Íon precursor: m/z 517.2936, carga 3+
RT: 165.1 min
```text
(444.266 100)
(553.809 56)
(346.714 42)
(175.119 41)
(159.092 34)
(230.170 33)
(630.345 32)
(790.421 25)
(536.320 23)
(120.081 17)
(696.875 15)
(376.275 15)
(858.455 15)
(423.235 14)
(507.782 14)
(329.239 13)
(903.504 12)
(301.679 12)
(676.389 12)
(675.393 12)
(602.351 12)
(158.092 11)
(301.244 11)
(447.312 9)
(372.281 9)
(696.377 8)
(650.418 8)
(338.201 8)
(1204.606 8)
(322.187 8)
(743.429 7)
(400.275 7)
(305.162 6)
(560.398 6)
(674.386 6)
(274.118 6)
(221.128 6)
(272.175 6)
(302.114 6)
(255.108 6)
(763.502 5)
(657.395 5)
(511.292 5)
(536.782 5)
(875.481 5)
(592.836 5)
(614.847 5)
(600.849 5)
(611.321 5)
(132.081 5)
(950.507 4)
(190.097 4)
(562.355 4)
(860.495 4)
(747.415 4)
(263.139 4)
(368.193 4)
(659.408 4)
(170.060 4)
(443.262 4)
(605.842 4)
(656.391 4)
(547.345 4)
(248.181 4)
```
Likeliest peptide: [TMT6plex]-VDWLDRLTFR, secure
Theoretical neutral mass: 1548.8616 Da
Precursor error: -1.7 ppm
Share of listed intensity explained: 73%
Protein match: Phosphatidylinositol 3-kinase catalytic subunit type 3 (PIK3C3, Q8NEB9)
Organism: Homo sapiens
Neutral mass: 1548.859 Da
Residues whose order the peaks leave open: none
Peaks accounted for:
m/z 175.119: y(1)
m/z 322.187: y(2)
m/z 423.235: y(3)
m/z 536.320: y(4)
m/z 346.714: y(5)++
m/z 553.809: y(8)++
m/z 611.321: y(9)++
m/z 329.239: b(1)
m/z 444.266: b(2)
m/z 630.345: b(3)
m/z 743.429: b(4)
m/z 858.455: b(5)
m/z 507.782: b(6)++
m/z 614.847: b(8)++
m/z 158.092: y(1)-NH3
m/z 305.162: y(2)-NH3
m/z 675.393: y(5)-NH3
m/z 338.201: y(5)-NH3++
m/z 790.421: y(6)-NH3
m/z 903.504: y(7)-NH3
m/z 1204.606: y(9)-NH3
m/z 605.842: b(8)-H2O++
m/z 301.244: a(1)
m/z 602.351: a(3)
m/z 511.292: p-H2O+++
m/z 274.118: internal DW-CO
m/z 302.114: internal DW
m/z 120.081: F immonium
m/z 159.092: W immonium
m/z 230.170: intact tag

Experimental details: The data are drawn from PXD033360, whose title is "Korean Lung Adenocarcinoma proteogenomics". organism=Homo sapiens. The digestion used trypsin. Precursors were fragmented using HCD; instrument: Q Exactive.